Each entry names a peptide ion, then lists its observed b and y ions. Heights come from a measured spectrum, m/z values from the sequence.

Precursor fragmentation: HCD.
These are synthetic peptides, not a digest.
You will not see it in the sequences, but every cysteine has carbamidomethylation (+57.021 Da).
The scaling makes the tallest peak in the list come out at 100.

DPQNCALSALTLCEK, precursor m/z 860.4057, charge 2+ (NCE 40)
1. 147.11,21 y1
2. 213.09,24 b2
3. 276.16,20 y2
4. 341.15,26 b3
5. 436.19,100 y3
6. 455.19,22 b4
7. 549.27,37 y4
8. 615.22,6 b5
9. 650.32,43 y5
10. 686.26,6 b6
11. 763.40,17 y6
12. 799.34,2 b7
13. 834.44,12 y7
14. 921.47,23 y8
15. 1034.56,8 y9
16. 1105.59,5 y10
17. 1265.62,2 y11

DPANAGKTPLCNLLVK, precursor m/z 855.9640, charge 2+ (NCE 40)
1. 147.11,82 y1
2. 213.09,100 b2
3. 246.18,55 y2
4. 284.12,100 b3
5. 359.27,27 y3
6. 398.17,62 b4
7. 469.20,54 b5
8. 472.35,14 y4
9. 483.26,5 b10^2
10. 526.23,17 b6
11. 563.27,7 b11^2
12. 586.39,11 y5
13. 620.29,8 b12^2
14. 654.32,14 b7
15. 746.42,14 y6
16. 755.37,25 b8
17. 956.56,50 y8
18. 965.51,10 b10
19. 1057.61,22 y9
20. 1125.54,8 b11
21. 1185.70,8 y10
22. 1239.58,7 b12
23. 1242.72,15 y11

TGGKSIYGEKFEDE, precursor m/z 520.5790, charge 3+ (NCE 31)
1. 148.06,100 y1
2. 159.08,24 b2
3. 263.09,53 y2
4. 344.19,9 b4
5. 431.22,14 b5
6. 508.71,5 y8^2
7. 539.20,5 y4
8. 544.31,77 b6
9. 584.80,12 b11^2
10. 667.29,19 y5
11. 701.33,16 y12^2
12. 706.84,52 b13^2
13. 729.84,19 y13^2
14. 764.39,5 b8
15. 796.34,7 y6
16. 853.36,60 y7
17. 893.44,10 b9
18. 1016.42,11 y8
19. 1129.50,3 y9
20. 1216.54,5 y10

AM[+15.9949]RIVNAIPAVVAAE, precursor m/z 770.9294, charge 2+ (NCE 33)
1. 148.06,20 y1
2. 219.10,25 y2
3. 290.13,8 y3
4. 375.18,1 b3
5. 386.71,23 b7^2
6. 389.20,6 y4
7. 443.25,30 b8^2
8. 488.27,2 y5
9. 491.78,20 b9^2
10. 576.83,18 b11^2
11. 587.33,2 b5
12. 626.37,3 b12^2
13. 656.36,9 y7
14. 701.38,2 b6
15. 772.41,22 b7
16. 885.50,100 b8
17. 1053.59,18 y11
18. 1152.66,16 b11
19. 1251.72,5 b12
20. 1322.78,2 y13

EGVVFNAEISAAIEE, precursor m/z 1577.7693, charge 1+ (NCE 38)
1. 148.06,4 y1
2. 187.07,57 b2
3. 286.14,100 b3
4. 385.21,27 b4
5. 532.28,10 b5
6. 717.36,15 b7
7. 846.40,5 b8

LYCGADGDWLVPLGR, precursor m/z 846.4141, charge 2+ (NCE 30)
1. 175.12,2 y1
2. 232.14,4 y2
3. 277.15,6 b2
4. 437.19,6 b3
5. 442.28,100 y4
6. 541.35,14 y5
7. 565.24,2 b5
8. 654.43,9 y6
9. 680.27,2 b6
10. 708.34,3 y13^2
11. 840.51,13 y7
12. 852.32,2 b8
13. 955.54,3 y8
14. 1012.56,14 y9
15. 1038.40,3 b9
16. 1127.58,15 y10
17. 1151.48,2 b10
18. 1198.62,5 y11
19. 1250.55,2 b11
20. 1255.64,18 y12
21. 1415.67,11 y13

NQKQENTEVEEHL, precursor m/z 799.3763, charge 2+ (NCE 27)
1. 243.11,78 b2
2. 269.16,67 y2
3. 371.20,22 b3
4. 398.20,33 y3
5. 499.26,33 b4
6. 527.25,33 y4
7. 626.31,22 y5
8. 628.30,22 b5
9. 678.33,100 y11^2
10. 733.83,89 b12^2
11. 742.35,22 b6
12. 755.36,11 y6
13. 856.40,22 y7
14. 970.45,33 y8
15. 1071.51,11 b9
16. 1099.49,56 y9
17. 1200.55,11 b10
18. 1227.55,67 y10
19. 1329.59,33 b11
20. 1355.64,44 y11

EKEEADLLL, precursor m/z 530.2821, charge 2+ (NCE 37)
1. 132.10,100 y1
2. 245.19,40 y2
3. 258.14,19 b2
4. 351.65,3 b6^2
5. 387.19,11 b3
6. 516.23,11 b4
7. 587.27,20 b5
8. 702.29,88 b6
9. 815.38,67 b7
10. 928.46,8 b8

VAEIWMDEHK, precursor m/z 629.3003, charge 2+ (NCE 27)
1. 147.11,11 y1
2. 171.11,44 b2
3. 284.17,5 y2
4. 300.16,61 b3
5. 423.18,6 y6^2
6. 479.73,6 y7^2
7. 528.24,11 y4
8. 544.25,25 y8^2
9. 579.77,32 y9^2
10. 659.28,32 y5
11. 845.36,100 y6
12. 958.45,39 y7
13. 1087.49,34 y8
14. 1158.52,12 y9

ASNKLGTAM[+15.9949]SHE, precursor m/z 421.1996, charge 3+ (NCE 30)
1. 148.06,8 y1
2. 159.08,48 b2
3. 285.12,48 y2
4. 295.62,6 y5^2
5. 346.14,6 y6^2
6. 372.15,48 y3
7. 401.21,11 b4
8. 495.24,35 y9^2
9. 514.30,9 b5
10. 519.19,53 y4
11. 552.26,20 y10^2
12. 571.32,10 b6
13. 590.22,46 y5
14. 595.78,41 y11^2
15. 672.37,6 b7
16. 691.27,17 y6
17. 748.29,100 y7
18. 861.38,58 y8
19. 989.47,7 y9

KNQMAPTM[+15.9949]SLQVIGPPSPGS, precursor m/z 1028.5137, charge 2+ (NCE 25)
1. 260.12,38 y3
2. 444.21,8 y5
3. 541.26,100 y6
4. 573.28,31 b5
5. 598.28,100 y7
6. 711.37,23 y8
7. 898.96,15 b17^2
8. 975.99,15 b19^2
9. 1345.66,15 b12
10. 1458.74,23 b13
11. 1515.77,8 b14